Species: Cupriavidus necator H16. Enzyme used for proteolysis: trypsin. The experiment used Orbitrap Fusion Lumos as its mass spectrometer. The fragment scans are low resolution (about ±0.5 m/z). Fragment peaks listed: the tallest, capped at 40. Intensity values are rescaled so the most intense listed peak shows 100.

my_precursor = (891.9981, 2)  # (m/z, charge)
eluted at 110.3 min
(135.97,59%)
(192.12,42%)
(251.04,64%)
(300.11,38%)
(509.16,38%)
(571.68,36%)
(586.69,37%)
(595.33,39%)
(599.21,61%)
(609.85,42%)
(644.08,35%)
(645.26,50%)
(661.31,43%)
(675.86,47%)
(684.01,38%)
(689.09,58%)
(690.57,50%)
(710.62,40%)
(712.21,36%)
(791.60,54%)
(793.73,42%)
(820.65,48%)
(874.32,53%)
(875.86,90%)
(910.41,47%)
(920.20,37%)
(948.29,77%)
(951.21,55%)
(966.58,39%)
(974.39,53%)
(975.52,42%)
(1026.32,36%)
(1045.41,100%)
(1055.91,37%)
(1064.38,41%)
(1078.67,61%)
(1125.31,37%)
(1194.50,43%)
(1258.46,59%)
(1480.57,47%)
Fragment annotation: 974.39 y10 | 1045.41 y11 | 1258.46 y14 | 1480.57 b16
Possible identities:
1) LLQAVGVGAPGLM[+15.9949]LSGAGR	90%
Modified residues: oxidation on M13
Precursor mass error: -0.3 ppm
Explained intensity: 13%
Taxon: Cupriavidus necator
Order not fixed by the main ion series: L1-V5, G6-G8, P10-G16, A17-R19